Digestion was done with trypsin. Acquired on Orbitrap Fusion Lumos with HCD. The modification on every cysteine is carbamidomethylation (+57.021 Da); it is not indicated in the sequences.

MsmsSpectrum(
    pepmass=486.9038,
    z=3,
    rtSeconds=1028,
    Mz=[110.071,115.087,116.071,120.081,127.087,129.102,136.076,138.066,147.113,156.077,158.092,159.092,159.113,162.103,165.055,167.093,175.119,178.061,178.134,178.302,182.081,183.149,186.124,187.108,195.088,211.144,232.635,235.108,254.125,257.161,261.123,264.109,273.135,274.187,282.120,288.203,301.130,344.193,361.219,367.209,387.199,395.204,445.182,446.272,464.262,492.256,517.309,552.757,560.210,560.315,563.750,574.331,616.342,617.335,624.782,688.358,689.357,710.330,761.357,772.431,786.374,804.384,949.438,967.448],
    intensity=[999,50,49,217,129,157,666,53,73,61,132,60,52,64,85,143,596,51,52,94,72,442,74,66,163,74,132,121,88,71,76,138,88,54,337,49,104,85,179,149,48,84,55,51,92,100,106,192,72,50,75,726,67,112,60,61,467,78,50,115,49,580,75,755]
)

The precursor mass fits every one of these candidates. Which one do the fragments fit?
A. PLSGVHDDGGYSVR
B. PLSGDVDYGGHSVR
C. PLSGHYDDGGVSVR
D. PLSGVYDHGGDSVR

Answer: C (PLSGHYDDGGVSVR). Compare the matched b and y ions: 6 for A, 6 for B, 12 for C and 7 for D.

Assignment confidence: 99%
Marked peaks: immonium H 110.071; y9+ 967.448; y6+ 574.331; immonium Y 136.076; y1+ 175.119; y8+ 804.384; y7+ 689.357; a2+ 183.149; internal SGH 282.120; y10++ 552.757; y3+ 361.219; internal GH 195.088; internal GH-CO 167.093; internal SGH-H2O 264.109; y1-NH3+ 158.092; y5+ 517.309; internal HY 301.130; b5+ 492.256; a5+ 464.262; internal HY-CO 273.135; y3-NH3+ 344.193; internal LSGH 395.204; y9-H2O+ 949.438; b2+ 211.144; y2-NH3+ 257.161; internal VS 187.108; y12++ 624.782; internal SGHY 445.182; y2+ 274.187; internal VS-CO 159.113; y8-H2O+ 786.374